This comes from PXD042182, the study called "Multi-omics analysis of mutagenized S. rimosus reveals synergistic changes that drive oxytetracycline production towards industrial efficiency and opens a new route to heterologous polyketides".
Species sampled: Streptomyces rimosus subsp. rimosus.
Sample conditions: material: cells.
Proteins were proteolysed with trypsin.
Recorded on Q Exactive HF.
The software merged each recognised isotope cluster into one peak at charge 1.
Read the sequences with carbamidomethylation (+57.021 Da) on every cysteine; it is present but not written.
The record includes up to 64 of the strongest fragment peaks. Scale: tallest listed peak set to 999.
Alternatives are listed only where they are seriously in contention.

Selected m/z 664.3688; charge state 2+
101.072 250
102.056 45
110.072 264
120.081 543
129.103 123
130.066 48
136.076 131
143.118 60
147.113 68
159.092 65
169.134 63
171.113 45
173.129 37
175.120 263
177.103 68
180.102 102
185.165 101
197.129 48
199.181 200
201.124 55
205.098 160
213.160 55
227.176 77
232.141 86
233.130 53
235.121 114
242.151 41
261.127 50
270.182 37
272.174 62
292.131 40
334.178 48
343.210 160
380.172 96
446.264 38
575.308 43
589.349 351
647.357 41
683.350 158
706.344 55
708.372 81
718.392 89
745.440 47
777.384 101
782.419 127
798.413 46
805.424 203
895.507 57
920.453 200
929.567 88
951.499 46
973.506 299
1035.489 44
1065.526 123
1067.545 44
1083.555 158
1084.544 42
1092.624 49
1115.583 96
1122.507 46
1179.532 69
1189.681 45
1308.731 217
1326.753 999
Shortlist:
#1 LVGYLVGPADPAR (prob. 99%)
Modified residues: none; Mass error: -4.9 ppm; Backbone bonds with an ion: 7 of 12; Protein: Linear gramicidin synthase subunit D (lgrD6, A0ABY3Z2Q5); Residues: 2469-2481; Observed mass: 1326.723 Da
Annotation: 136.076 [imm Y], 175.120 [y1], 185.165 [a2], 213.160 [b2], 270.182 [b3], 343.210 [y3], 683.350 [y7], 782.419 [y8], 895.507 [y9], 1115.583 [y11]